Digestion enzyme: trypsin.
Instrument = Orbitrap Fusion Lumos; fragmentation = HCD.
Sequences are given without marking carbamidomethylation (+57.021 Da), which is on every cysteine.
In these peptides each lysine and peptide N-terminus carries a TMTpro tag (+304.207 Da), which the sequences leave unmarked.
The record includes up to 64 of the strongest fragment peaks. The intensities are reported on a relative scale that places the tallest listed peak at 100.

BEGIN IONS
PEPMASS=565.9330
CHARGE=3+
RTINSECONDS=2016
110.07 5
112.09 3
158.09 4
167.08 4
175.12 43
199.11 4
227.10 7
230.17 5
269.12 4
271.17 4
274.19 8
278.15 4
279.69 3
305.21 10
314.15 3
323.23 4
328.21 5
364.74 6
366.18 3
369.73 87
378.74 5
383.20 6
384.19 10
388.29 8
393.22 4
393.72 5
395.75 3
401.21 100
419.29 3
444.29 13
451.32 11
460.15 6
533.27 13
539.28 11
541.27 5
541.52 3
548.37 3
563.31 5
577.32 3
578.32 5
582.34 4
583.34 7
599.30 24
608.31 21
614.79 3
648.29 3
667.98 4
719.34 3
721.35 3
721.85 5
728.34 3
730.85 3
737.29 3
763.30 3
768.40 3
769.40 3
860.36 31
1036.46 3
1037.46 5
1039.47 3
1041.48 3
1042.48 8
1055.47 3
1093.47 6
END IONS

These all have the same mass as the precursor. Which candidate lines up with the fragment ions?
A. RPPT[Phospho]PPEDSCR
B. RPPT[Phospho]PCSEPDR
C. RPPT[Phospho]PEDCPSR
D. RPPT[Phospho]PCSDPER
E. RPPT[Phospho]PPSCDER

Answer: D
How many b and y ions match? 5 for A, 5 for B, 5 for C, 7 for D and 5 for E.

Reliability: 0.99
Assignments:
y1: 175.12
y3: 401.21
y6: 763.30
y7: 860.36
b2^2+: 279.69
b3^2+: 328.21
b8^2+: 648.29
y1-NH3: 158.09
y3-H2O: 383.20
y3-NH3: 384.19
b2-NH3^2+: 271.17
b4-H3PO4^2+: 369.73
b8-H3PO4^2+: 599.30
p-H3PO4^3+: 533.27
internal-PE-CO: 199.11
internal-PE: 227.10
internal-PCSD: 460.15
immonium R-NH3: 112.09
whole tag: 305.21